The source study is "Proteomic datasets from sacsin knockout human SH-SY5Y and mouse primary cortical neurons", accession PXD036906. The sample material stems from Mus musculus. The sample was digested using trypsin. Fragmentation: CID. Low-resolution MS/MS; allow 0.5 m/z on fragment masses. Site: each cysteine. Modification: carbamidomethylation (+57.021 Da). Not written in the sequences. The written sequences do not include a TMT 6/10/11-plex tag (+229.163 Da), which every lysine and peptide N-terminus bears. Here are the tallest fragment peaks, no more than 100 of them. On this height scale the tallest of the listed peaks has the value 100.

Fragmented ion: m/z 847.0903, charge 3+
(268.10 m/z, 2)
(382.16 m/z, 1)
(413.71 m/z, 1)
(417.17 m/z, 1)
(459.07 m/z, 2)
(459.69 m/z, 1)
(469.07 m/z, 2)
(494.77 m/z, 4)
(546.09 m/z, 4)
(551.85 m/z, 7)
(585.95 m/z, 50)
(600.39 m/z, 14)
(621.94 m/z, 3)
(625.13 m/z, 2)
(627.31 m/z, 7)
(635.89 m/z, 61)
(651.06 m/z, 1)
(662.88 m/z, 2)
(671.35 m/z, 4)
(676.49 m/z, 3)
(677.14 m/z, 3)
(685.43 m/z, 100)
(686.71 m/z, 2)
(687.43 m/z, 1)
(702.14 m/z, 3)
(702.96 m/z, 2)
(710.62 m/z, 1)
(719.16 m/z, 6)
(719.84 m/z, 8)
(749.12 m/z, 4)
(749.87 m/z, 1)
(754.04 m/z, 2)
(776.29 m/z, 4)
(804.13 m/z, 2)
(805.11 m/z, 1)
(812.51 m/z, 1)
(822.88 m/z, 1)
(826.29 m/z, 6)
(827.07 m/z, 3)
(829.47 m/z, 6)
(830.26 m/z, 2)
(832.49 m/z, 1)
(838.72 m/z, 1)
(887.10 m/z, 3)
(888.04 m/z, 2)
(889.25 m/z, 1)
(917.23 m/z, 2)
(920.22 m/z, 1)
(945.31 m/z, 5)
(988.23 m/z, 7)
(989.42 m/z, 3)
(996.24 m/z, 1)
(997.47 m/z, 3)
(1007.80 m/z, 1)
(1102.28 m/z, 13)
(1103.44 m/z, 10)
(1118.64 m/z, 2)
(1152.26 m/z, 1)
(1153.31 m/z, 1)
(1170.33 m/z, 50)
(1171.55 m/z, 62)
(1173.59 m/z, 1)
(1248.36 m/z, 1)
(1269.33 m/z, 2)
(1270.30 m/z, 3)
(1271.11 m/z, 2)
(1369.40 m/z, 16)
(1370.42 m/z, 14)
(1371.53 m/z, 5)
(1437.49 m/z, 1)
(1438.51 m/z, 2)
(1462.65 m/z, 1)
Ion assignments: 546.09 -> y4 | 702.14 -> y6 | 887.10 -> y8 | 1170.33 -> y10 | 585.95 -> y10(2+) | 1269.33 -> y11 | 1437.49 -> y13 | 719.16 -> y13(2+) | 776.29 -> y14(2+) | 988.23 -> b8 | 1102.28 -> b9 | 600.39 -> b10(2+) | 1270.30 -> b11 | 635.89 -> b11(2+) | 1369.40 -> b12 | 685.43 -> b12(2+) | 888.04 -> y8 13C | 989.42 -> b8 13C | 1103.44 -> b9 13C | 1271.11 -> b11 13C | 1370.42 -> b12 13C
Leading candidate: GNAGDCLANPAVPWGQGVEIER (0.99)
Calculated monoisotopic mass: 2538.2488 Da | Backbone bonds with an ion: 8 of 21 | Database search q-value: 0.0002 | From protein: Glutamate receptor 2 (Gria2, P23819) | Location: 325-346 | Measured neutral mass: 2538.249 Da